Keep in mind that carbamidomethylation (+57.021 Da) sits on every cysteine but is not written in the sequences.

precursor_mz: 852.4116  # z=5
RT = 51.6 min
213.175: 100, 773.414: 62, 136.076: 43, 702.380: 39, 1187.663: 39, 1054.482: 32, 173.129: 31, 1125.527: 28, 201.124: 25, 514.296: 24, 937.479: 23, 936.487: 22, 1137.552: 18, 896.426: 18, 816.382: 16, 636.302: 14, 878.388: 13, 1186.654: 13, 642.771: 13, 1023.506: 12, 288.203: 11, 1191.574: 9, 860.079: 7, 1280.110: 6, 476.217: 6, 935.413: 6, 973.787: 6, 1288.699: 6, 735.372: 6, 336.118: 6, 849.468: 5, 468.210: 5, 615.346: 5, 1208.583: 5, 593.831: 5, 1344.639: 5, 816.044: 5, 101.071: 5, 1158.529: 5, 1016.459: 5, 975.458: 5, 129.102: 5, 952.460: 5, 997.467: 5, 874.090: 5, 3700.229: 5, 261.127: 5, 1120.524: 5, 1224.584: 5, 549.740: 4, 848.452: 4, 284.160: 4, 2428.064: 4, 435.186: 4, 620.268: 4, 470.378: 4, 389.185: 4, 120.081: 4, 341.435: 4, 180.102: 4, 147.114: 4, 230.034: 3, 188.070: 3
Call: TVLM(ox)ATSQMKEHEKDPEM(ox)LVDLQYSLANSYASTPELR, probability 35% or TVLM(ox)ATSQM(ox)KEHEKDPEMLVDLQYSLANSYASTPELR, probability 30% or TVLMATSQM(ox)KEHEKDPEM(ox)LVDLQYSLANSYASTPELR, probability 25%
Protein match: Dedicator of cytokinesis protein 10 isoform X1 (dock10, A0AB40ECN0)
Location: 1694-1730
Taxon: Danio rerio
Precursor neutral mass: 4257.022 Da
Fragment matches for the first candidate: 773.414 (y7), 136.076 (imm. Y), 702.380 (y6), 173.129 (a2), 201.124 (b2), 514.296 (y4), 936.487 (y8), 1137.552 (y10), 896.426 (b23^3), 1023.506 (y9), 288.203 (y2), 1191.574 (y11-17), 1280.110 (b22^2), 615.346 (y5), 1208.583 (y11), 816.044 (b21^3), 101.071 (imm. Q), 261.127 (int LM(ox)), 1120.524 (y10-17), 389.185 (int MKE)

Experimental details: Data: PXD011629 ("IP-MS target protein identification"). Protein cleavage by trypsin. Fragmented using HCD.